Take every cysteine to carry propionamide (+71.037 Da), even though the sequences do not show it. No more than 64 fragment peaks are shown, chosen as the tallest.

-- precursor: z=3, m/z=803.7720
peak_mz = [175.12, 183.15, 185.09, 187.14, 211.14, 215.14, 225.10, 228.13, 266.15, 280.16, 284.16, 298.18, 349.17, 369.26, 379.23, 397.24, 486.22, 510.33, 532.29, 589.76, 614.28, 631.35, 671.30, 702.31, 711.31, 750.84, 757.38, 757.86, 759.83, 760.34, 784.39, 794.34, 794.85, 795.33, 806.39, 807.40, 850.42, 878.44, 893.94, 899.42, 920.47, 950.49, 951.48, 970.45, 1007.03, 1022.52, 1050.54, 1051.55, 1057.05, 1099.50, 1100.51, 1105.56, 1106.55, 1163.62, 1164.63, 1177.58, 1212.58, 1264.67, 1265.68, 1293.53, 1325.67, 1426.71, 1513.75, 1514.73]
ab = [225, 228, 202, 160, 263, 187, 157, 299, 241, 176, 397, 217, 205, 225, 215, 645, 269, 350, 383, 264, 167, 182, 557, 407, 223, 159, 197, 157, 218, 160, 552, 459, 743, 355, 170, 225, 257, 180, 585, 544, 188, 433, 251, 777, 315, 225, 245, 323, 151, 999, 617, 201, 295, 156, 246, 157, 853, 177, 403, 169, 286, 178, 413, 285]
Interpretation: LPSVLISSVSTLLEADLGQHCR, 0.99
PTMs: only the fixed ones; Error: +8.6 ppm; Matched intensity: 55%; Bond coverage: 19 of 21; Organism: Homo sapiens; Measured neutral mass: 2408.294 Da; Order not fixed by the main ion series: L1-P2, S8-V9
Fragment assignments: 175.12 [y1], 183.15 [a2], 185.09 [internal-PS], 187.14 [internal-TL-CO], 211.14 [b2], 215.14 [internal-TL], 266.15 [internal-PSV-H2O], 280.16 [b3-H2O], 284.16 [internal-PSV], 298.18 [b3], 349.17 [y2], 379.23 [b4-H2O], 397.24 [b4], 486.22 [y3], 510.33 [b5], 614.28 [y4], 671.30 [y5], 757.38 [y13++], 784.39 [y6], 850.42 [y15++], 893.94 [y16++], 899.42 [y7], 950.49 [y17++], 970.45 [y8], 1007.03 [y18++], 1099.50 [y9], 1212.58 [y10], 1325.67 [y11], 1426.71 [y12], 1513.75 [y13]

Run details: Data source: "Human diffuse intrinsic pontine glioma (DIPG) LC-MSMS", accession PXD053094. Sampled organism(s): Homo sapiens. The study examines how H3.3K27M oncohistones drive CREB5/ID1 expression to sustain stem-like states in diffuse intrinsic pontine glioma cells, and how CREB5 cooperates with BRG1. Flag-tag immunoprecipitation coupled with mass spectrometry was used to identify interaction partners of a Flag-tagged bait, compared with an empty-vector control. Conditions of this sample: material: anti-Flag immunoprecipitate from whole-cell lysate; extract: Flag affinity pull-down, SDS-PAGE gel bands. The protein sample was treated with trypsin for digestion. Data were collected with HCD fragmentation on Q Exactive HF.